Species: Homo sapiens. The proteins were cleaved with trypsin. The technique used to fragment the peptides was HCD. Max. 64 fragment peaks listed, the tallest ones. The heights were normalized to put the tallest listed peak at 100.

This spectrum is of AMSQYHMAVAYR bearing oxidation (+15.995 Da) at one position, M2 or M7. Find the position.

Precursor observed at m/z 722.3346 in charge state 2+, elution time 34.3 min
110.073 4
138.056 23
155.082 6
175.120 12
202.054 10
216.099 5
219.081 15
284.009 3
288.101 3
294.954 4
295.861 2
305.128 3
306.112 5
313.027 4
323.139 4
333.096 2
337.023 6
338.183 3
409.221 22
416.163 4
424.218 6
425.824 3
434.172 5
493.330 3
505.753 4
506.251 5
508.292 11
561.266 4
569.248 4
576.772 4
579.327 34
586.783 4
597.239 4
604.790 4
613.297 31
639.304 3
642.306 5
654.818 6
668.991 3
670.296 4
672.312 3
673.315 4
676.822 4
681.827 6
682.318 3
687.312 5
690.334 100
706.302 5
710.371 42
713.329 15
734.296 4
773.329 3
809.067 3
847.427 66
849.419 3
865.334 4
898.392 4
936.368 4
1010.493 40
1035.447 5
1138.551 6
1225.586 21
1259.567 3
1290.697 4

The site is M2, and the peptide is written AM(+15.99)SQYHMAVAYR. On the basis of y(6) at 710.371, y(7) at 847.427 and y(8) at 1010.493, the site that fits is M2, not M7.

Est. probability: 0.99
Marked peaks:
175.120 → y(1)
338.183 → y(2)
409.221 → y(3)
508.292 → y(4)
579.327 → y(5)
710.371 → y(6)
847.427 → y(7)
424.218 → y(7)^2
1010.493 → y(8)
505.753 → y(8)^2
1138.551 → y(9)
1225.586 → y(10)
613.297 → y(10)^2
219.081 → b(2)
306.112 → b(3)
434.172 → b(4)
597.239 → b(5)
734.296 → b(6)
865.334 → b(7)
936.368 → b(8)
1035.447 → b(9)
561.266 → y(9)-NH3^2
604.790 → y(10)-NH3^2
155.082 → b(2)-CH4SO
288.101 → b(3)-H2O
416.163 → b(4)-H2O
670.296 → b(6)-CH4SO
706.302 → a(6)
690.334 → p-CH4SO^2
713.329 → p-H2O^2
216.099 → int(SQ)
110.073 → imm. H